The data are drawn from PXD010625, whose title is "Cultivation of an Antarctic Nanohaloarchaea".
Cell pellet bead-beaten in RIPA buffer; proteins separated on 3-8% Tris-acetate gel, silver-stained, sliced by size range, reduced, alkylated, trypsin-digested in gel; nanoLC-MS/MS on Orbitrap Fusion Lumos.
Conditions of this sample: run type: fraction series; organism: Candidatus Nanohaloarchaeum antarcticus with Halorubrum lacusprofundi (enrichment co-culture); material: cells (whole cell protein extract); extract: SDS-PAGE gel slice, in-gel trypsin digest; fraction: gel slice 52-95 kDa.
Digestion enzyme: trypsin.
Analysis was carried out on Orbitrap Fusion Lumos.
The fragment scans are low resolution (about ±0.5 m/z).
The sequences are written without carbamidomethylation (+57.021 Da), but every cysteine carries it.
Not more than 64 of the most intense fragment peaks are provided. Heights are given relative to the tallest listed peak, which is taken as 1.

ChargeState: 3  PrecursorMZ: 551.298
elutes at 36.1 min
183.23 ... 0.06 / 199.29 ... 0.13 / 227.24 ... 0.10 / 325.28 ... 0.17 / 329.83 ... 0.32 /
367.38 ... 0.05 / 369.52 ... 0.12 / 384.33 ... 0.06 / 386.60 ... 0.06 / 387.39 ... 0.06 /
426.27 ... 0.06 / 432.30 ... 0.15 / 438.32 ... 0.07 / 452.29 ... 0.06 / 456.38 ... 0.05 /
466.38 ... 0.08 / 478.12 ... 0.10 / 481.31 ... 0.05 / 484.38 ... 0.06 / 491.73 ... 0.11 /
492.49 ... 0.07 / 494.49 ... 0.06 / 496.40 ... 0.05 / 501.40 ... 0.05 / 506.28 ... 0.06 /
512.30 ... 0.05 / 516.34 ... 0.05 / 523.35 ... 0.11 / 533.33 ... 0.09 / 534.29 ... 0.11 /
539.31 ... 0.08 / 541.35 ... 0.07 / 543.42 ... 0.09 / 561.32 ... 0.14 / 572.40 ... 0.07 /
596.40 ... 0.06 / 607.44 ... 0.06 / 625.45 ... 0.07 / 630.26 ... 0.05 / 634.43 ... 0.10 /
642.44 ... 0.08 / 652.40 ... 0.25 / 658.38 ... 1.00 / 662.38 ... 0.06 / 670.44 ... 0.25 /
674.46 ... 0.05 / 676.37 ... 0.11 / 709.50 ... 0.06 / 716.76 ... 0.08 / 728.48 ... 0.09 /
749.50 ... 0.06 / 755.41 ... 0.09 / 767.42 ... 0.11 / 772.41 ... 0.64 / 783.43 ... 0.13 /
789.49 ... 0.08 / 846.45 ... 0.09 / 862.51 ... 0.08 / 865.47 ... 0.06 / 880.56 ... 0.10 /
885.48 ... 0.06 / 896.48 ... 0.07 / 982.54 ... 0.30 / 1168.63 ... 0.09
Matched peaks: 432.30 [y3 +AWR]; 561.32 [y4 +E]; 658.38 [y5 +P]; 329.83 [y5^2]; 772.41 [y6 +N]; 885.48 [y7 +I]; 982.54 [y8 +P]; 491.73 [y8^2]; 1168.63 [y10 +GE]; 634.43 [y11^2 +V]; 227.24 [b2 +LL]; 484.38 [b5 +GTV]; 541.35 [b6 +G]; 670.44 [b7 +E]; 767.42 [b8 +P]; 384.33 [b8^2]; 880.56 [b9 +I]; 755.41 [y6-17]; 625.45 [y11-18^2]; 367.38 [b4-18]; 466.38 [b5-18]; 523.35 [b6-18]; 652.40 [b7-18]; 749.50 [b8-18]; 862.51 [b9-18]; 199.29 [a2]; 456.38 [a5]
Best candidate: LLGTVGEPINPEAWR
Probability: 0.99
PTMs: none; Calculated mass: 1650.8730 Da; Share of listed intensity explained: 63%; Bonds covered: 10 of 14; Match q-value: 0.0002